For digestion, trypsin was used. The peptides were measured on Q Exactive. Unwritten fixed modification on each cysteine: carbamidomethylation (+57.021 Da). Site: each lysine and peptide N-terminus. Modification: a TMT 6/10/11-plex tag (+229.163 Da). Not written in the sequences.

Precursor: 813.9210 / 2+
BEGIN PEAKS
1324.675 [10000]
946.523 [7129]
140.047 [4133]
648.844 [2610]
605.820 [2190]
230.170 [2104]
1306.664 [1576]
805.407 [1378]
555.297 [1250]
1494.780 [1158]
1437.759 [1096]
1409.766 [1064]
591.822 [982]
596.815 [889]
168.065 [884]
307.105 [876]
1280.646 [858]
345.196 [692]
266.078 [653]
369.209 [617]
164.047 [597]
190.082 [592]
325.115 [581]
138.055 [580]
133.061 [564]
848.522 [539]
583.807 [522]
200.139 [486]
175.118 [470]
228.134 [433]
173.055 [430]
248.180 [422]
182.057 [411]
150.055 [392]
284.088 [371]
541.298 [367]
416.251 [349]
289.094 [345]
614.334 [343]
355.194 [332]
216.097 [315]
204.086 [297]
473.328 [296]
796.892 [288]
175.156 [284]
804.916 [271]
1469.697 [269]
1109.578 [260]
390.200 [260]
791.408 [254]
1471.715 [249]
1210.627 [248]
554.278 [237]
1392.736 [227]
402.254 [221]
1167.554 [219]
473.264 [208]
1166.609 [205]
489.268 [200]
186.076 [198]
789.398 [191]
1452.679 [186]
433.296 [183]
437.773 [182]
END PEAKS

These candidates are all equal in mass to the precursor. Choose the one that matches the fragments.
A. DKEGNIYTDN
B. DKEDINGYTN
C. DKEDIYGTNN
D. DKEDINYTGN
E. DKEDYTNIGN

It is E, DKEDYTNIGN. b and y ions matched to peaks: 3 for A, 4 for B, 4 for C, 6 for D and 11 for E.

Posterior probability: 0.99
Ions assigned: 133.061 y1, 173.055 y2-NH3, 190.082 y2, 200.139 internal NI-CO, 216.097 internal TN, 228.134 internal NI, 230.170 intact tag, 345.196 b1, 555.297 b5^2, 596.815 b6-H2O^2, 605.820 b6^2, 804.916 precursor-H2O^2, 805.407 precursor-NH3^2, 946.523 b4, 1109.578 b5, 1210.627 b6, 1306.664 b7-H2O, 1324.675 b7, 1409.766 a8, 1437.759 b8, 1494.780 b9